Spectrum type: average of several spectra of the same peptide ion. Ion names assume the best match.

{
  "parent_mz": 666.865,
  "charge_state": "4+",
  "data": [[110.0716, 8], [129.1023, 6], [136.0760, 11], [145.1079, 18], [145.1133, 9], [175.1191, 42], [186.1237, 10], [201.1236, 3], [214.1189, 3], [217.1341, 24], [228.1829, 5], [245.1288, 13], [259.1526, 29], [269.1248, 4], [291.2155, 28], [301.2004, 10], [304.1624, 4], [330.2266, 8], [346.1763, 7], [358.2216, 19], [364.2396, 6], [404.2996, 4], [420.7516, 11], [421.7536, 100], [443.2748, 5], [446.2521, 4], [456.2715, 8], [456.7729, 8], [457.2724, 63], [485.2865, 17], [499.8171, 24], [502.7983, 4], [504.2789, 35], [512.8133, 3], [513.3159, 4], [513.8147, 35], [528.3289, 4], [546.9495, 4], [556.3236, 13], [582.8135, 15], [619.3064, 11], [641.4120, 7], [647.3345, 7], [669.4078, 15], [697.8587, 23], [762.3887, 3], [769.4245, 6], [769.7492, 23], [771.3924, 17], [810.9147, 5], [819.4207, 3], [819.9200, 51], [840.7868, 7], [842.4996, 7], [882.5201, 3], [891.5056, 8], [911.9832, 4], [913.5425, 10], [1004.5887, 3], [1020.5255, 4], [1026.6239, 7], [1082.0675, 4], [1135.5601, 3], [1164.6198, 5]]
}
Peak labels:
cleaved tag 145.1079
y1 175.1191
int. TV 201.1236
int. PF-CO 217.1341
int. PF 245.1288
b1 259.1526
y2 304.1624
a2 330.2266
int. PFT 346.1763
b2 358.2216
b4 2+ 364.2396
b5 2+ 421.7536
y6 2+ 446.2521
b6 2+ 457.2724
int. PK(itraq4)D 485.2865
y7 2+ 502.7983
y4 504.2789
b7 2+ 513.8147
y12 3+ 546.9495
int. PK(itraq4)DA 556.3236
y8 2+ 582.8135
y5 619.3064
y9 2+ 647.3345
int. PK(itraq4)DAL 669.4078
y10 2+ 697.8587
y11-H2O 2+ 762.3887
y17 3+ 769.7492
y11 2+ 771.3924
y12-H2O 2+ 810.9147
y12 2+ 819.9200
b5 842.4996
y6 891.5056
y14 2+ 911.9832
b6 913.5425
y7 1004.5887
b7 1026.6239
y8 1164.6198
Plausible peptides:
- (itraq4)-NVPK(itraq4)DALPFTEC(cam)LK(itraq4)DTVER, probability 99%
Molecular formula: C109[13C]9H194N29[15N]3O35S | Calculated mass: 2663.4318 Da | Intensity explained: 77% | Residues whose order the peaks leave open: P3-K4, T16-V17

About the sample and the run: The sample analysed here came from Plasmodium falciparum. Method used for fragmentation: HCD.